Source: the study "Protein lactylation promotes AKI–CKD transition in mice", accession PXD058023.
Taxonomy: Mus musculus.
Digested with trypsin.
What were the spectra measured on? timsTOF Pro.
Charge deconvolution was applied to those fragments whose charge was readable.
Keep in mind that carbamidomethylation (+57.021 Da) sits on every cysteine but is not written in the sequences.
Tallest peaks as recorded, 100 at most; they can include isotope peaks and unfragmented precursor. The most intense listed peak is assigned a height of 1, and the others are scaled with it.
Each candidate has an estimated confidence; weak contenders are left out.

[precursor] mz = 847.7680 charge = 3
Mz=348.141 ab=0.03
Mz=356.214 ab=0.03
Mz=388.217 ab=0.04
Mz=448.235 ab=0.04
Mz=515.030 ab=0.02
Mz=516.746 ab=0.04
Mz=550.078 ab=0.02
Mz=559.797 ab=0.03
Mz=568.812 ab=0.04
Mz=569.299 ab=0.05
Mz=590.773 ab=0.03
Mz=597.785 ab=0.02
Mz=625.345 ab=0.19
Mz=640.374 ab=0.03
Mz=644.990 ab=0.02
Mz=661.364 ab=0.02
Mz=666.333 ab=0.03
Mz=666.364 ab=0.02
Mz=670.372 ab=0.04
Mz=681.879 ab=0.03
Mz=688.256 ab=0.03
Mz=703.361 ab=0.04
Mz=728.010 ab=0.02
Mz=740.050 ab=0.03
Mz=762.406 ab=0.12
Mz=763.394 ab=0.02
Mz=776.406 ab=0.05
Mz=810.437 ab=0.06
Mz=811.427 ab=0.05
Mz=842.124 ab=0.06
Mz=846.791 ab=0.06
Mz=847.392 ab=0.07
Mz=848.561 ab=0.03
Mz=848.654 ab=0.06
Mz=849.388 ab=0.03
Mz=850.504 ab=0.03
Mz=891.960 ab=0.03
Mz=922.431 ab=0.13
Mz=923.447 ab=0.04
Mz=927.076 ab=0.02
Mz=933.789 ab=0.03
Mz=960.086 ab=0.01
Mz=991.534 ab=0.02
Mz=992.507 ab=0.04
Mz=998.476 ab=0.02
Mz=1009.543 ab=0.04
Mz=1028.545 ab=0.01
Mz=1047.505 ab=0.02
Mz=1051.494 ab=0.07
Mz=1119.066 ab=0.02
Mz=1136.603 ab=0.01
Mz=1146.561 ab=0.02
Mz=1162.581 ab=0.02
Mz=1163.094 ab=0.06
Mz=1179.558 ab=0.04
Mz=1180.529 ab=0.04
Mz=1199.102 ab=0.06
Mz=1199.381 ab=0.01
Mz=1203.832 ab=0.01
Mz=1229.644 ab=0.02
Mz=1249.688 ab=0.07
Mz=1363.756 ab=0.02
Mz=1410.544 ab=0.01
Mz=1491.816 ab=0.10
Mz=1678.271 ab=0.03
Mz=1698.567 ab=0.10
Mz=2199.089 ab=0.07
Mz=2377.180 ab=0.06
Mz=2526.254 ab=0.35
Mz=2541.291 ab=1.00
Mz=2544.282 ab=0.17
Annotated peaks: -
Proposed peptide: unknown
Measured neutral mass: 2540.282 Da